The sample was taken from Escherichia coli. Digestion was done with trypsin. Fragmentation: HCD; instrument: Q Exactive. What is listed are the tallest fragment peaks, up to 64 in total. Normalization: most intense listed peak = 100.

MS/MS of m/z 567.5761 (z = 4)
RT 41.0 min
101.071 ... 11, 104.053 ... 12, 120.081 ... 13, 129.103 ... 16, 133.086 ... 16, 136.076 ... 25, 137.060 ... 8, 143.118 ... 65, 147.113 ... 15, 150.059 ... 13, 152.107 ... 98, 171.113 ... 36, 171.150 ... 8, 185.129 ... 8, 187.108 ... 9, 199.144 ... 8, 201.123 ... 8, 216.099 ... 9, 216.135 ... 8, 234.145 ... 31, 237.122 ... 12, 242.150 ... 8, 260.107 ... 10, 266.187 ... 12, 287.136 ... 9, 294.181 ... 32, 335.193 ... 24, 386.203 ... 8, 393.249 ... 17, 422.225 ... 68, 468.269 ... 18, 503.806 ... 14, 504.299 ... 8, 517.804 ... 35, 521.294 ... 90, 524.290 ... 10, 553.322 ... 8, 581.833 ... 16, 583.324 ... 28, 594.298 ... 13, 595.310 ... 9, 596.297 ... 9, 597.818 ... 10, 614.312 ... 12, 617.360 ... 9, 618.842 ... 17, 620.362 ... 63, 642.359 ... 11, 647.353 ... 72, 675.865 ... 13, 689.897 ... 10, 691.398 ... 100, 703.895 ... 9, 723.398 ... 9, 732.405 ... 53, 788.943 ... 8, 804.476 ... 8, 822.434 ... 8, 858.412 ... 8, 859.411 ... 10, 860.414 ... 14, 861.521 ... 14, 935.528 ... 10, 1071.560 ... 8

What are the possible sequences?
#1 RKDELPK[Crotonyl]VMAGLGIAVVSTSK	almost certain, 99%

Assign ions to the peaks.
y1 147.113, y2 234.145, y3 335.193, y4 422.225, y5 521.294, y6 620.362, y7 691.398, y8 804.476, b5 642.359, b7 935.528, b7^2 468.269, b8^2 517.804, b9^2 583.324, b10^2 618.842, b11^2 647.353, b12^2 703.895, b13^2 732.405, b14^2 788.943, y1-H2O 129.103, y2-H2O 216.135, b13-H2O^2 723.398, internal-GL-CO 143.118, internal-GL 171.113, internal-VV-CO 171.150, internal-IA 185.129, internal-VS 187.108, internal-VV 199.144, internal-AGL 242.150, internal-MAG 260.107, internal-PK[Crotonyl]-CO 266.187, internal-PK[Crotonyl] 294.181, internal-PK[Crotonyl]V 393.249, internal-PK[Crotonyl]VM 524.290, M immonium 104.053

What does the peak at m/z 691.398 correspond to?
m/z 691.398 is labelled y7, which refers to the last 7 residues (AVVSTSK), charge 1+.